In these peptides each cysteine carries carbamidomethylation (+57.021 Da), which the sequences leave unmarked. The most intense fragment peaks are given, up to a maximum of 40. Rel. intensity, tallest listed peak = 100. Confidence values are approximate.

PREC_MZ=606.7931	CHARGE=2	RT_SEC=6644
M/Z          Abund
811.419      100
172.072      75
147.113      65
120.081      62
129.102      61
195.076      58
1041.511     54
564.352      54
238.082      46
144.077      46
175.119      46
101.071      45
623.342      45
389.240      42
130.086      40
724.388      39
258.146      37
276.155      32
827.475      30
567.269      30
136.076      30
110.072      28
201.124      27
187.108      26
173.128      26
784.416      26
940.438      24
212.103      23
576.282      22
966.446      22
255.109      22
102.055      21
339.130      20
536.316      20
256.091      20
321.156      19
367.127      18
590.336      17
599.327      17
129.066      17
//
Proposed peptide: [Carbamyl]-QTESTSFLEK [confident, 99%]
Modifications: carbamylation on the N-terminus | Molecular formula: C51H81N13O21 | Calculated monoisotopic mass: 1211.5670 Da | Intensity explained: 55% | Backbone bonds with an ion: 7 of 9 | Stretches of unproven order: T2-E3, S6-F7
What each peak is:
m/z 101.071: imm Q
m/z 102.055: imm E
m/z 120.081: imm F
m/z 129.102: y1-H2O
m/z 130.086: y1-NH3
m/z 144.077: a1
m/z 147.113: y1
m/z 172.072: b1
m/z 255.109: b2-H2O
m/z 256.091: b2-NH3
m/z 258.146: y2-H2O
m/z 276.155: y2
m/z 389.240: y3
m/z 623.342: y5
m/z 724.388: y6
m/z 811.419: y7
m/z 1041.511: y9

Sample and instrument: In terms of species, the sample is from Homo sapiens. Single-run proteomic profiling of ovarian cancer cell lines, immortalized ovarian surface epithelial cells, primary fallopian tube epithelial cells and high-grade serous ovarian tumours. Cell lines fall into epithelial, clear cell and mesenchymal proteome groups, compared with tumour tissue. Sample details: material: cell line; strain: SNU119. The digest was prepared with trypsin. Fragmentation = HCD.